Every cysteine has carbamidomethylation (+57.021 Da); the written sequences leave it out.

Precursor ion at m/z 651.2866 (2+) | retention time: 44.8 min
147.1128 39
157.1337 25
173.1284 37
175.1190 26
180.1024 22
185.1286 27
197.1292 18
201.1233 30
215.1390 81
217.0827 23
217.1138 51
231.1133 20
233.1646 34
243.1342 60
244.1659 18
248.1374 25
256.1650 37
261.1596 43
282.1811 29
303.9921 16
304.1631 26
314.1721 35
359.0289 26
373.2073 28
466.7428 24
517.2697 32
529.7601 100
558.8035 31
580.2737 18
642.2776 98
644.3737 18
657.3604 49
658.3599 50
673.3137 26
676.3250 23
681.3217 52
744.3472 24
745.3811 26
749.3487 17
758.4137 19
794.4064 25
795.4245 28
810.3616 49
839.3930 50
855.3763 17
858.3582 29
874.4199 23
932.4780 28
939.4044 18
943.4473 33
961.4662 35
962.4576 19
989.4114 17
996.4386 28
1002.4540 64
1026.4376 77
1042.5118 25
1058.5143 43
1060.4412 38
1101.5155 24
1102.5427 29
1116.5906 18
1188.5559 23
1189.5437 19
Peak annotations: 175.1190 y1, 248.1374 a2, 304.1631 y2, 580.2737 y4, 642.2776 p-H2O^2+, 681.3217 y5, 810.3616 y6, 939.4044 y7, 1026.4376 y8
Potential peptides:
* QFSEETFEER: near certain
Modifications: none
Elemental formula: C56H80N14O22
Share of listed intensity explained: 18%
Neutral mass: 1300.559 Da
Residues whose order the peaks leave open: Q1-F2, F7-E8
Probable second peptide in the scan: ISVYYNEATGGK/2 at m/z 651.32, with 147.1128 y1, 201.1233 b2, 676.3250 y7, 839.3930 y8, 1002.4540 y9, 1101.5155 y10, 1188.5559 y11

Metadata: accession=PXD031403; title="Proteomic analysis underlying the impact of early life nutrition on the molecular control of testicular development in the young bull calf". Species sampled: Bos taurus. The sample: material: testes parenchyma. The peptides come from proteins digested with trypsin. Data were collected with HCD fragmentation on Q Exactive.